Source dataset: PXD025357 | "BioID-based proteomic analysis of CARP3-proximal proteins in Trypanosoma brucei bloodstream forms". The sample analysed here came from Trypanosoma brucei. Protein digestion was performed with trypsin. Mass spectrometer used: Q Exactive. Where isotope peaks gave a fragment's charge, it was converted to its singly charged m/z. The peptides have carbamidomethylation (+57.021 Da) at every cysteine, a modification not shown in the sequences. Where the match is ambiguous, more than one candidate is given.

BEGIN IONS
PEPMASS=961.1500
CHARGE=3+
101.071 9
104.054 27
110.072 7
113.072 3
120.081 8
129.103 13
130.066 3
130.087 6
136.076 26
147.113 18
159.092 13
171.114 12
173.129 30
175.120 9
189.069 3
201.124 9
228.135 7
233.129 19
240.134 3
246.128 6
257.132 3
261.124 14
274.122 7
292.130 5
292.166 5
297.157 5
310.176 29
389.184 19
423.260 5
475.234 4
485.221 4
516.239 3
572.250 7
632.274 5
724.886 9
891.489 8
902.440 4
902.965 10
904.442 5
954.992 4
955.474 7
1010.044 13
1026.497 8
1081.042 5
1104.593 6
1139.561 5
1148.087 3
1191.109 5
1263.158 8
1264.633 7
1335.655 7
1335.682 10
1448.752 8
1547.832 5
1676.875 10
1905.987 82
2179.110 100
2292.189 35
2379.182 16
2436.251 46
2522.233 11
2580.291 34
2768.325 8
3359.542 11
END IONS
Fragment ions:
ion	m/z
Q immonium	101.071
M immonium	104.054
y(1)-H2O	129.103
y(1)-NH3	130.087
Y immonium	136.076
y(1)	147.113
b(2)	171.114
internal-SI-CO	173.129
internal-GM	189.069
internal-SI	201.124
internal-IC-CO	246.128
internal-IC	274.122
y(2)-H2O	292.166
internal-PQA	297.157
y(2)	310.176
y(3)	423.260
b(6)-H2O	485.221
b(7)-H2O	572.250
y(13)²⁺	724.886
y(8)	891.489
y(16)²⁺	902.965
y(25)³⁺	904.442
precursor-NH3³⁺	955.474
y(18)²⁺	1010.044
y(19)-H2O²⁺	1081.042
y(11)	1264.633
y(12)	1335.682
y(13)	1448.752
y(14)	1547.832
y(15)	1676.875
y(17)	1905.987
y(19)	2179.110
y(20)	2292.189
y(21)	2379.182
y(22)	2436.251
y(24)	2580.291
y(26)	2768.325
Putative peptide: IGMGSGSICITQEVLACGRPQATAIYK
Posterior probability: 99%
Elemental formula: C122H205N35O39S3
Calculated mass: 2880.4296 Da
Error: -0.5 ppm
Intensity explained: 76%
Species: Trypanosoma brucei
Order taken from the database: G4-S5, C17-R19, P20-A24